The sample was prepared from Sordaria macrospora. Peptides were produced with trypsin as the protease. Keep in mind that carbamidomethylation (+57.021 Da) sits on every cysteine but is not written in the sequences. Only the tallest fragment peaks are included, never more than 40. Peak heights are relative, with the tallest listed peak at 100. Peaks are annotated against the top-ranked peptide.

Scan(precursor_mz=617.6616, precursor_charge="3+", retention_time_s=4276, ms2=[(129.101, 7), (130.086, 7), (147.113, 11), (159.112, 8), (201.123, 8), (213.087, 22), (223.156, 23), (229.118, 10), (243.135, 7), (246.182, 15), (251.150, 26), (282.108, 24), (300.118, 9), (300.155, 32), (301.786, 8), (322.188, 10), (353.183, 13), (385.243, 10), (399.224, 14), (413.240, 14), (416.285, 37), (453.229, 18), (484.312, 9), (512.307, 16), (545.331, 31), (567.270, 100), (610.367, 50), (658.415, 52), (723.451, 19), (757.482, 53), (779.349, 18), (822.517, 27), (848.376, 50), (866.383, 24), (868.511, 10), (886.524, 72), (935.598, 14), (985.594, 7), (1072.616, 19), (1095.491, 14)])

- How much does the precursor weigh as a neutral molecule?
  A neutral mass of 1849.963 Da follows from (m/z − 1.00728) × 3.

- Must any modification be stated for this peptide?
  Nope.

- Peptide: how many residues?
  Its length is 17 residues.

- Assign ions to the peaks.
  {"147.11": "y1", "246.18": "y2", "416.29": "y4", "545.33": "y5", "658.42": "y6", "757.48": "y7", "886.52": "y8", "985.59": "y9", "1072.62": "y10", "251.15": "b2", "322.19": "b3", "453.23": "b4", "567.27": "b5", "779.35": "b7", "866.38": "b8", "129.10": "y1-18", "130.09": "y1-17", "868.51": "y8-18", "848.38": "b8-18", "223.16": "a2", "201.12": "internal VE-28", "213.09": "internal PD", "229.12": "internal VE", "243.14": "internal LE", "282.11": "internal PDS-18", "300.12": "internal PDS", "300.16": "internal LEG", "399.22": "internal VLEG", "413.24": "internal LEGL"}

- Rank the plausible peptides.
  HIAMNPDSVEVLEGLVK (confidence 0.99)